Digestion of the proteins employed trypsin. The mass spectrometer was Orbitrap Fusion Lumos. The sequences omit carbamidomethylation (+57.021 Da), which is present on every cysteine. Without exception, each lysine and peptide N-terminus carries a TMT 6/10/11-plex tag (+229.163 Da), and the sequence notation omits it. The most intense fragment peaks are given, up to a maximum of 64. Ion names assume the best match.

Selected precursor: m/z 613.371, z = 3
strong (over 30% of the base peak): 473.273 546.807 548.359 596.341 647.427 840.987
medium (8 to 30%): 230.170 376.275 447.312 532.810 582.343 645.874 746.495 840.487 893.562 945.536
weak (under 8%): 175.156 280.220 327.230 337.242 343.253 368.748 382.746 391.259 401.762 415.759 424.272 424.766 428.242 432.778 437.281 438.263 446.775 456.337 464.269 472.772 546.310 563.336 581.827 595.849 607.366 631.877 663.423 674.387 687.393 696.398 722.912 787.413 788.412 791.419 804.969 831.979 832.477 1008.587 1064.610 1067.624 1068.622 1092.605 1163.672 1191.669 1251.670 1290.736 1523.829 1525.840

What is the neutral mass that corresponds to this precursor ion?
Multiplying (m/z − 1.00728) by 3 gives a neutral mass of 1837.091 Da.

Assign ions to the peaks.
376.28: y1 | 447.31: y2 | 548.36: y3 | 647.43: y4 | 746.50: y5 | 893.56: y6 | 1008.59: y7 | 1251.67: y9 | 415.76: b3++ | 945.54: b4 | 473.27: b4++ | 1092.61: b5 | 546.81: b5++ | 1191.67: b6 | 596.34: b6++ | 1290.74: b7 | 645.87: b7++ | 696.40: b8++ | 464.27: b4-H2O++ | 687.39: b8-H2O++ | 722.91: b9-H2O++ | 1064.61: a5 | 1163.67: a6 | 607.37: parent-H2O+++ | 230.17: whole tag

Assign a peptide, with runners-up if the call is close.
KNEDFVVTAK (secure, 99%)

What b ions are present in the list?
b3, b4, b5, b6, b7 and b8.

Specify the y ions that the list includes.
y1, y2, y3, y4, y5, y6, y7 and y9.

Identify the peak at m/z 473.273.
The ion observed at m/z 473.273 is b4++. It represents the first 4 residues (KNED), charge 2+.

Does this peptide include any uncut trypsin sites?
Missed cleavage count: 1; located after K1.